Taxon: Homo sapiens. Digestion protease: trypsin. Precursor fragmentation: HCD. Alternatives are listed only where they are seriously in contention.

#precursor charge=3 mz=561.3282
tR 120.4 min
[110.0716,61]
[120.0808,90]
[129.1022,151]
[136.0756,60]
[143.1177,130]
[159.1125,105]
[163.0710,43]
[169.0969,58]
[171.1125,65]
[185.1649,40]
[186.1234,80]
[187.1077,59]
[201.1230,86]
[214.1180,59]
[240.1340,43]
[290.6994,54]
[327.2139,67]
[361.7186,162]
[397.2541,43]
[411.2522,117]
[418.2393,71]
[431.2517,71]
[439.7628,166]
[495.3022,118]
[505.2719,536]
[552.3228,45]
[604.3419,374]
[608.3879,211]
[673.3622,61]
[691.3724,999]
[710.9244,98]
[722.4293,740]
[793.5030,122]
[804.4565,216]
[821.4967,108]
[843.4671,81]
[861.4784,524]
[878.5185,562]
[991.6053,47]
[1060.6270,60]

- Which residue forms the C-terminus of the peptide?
  Serine, i.e. S.

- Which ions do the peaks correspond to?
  {"163.0710": "y2", "418.2393": "y4", "505.2719": "y5", "604.3419": "y6", "691.3724": "y7", "804.4565": "y8", "861.4784": "y9", "171.1125": "b2", "327.2139": "b3", "495.3022": "b5", "608.3879": "b6", "722.4293": "b7", "361.7186": "b7^2+", "821.4967": "b8", "411.2522": "b8^2+", "878.5185": "b9", "439.7628": "b9^2+", "991.6053": "b10", "710.9244": "b14^2+", "673.3622": "y7-H2O", "843.4671": "y9-H2O", "1060.6270": "b11-H2O", "143.1177": "a2", "793.5030": "a8", "159.1125": "int(SV-CO)", "169.0969": "int(PA)", "186.1234": "int(NV-CO)", "187.1077": "int(SV)", "201.1230": "int(LS)", "214.1180": "int(NV)"}

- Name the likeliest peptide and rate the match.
  GIRPAINVGLSVSRVGS, firm

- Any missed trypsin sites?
  1, after R14.

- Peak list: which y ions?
  y2, y4, y5, y6, y7, y8 and y9.

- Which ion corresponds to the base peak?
  The signal at m/z 691.3724 is annotated y7: the last 7 residues (SVSRVGS), charge 1+.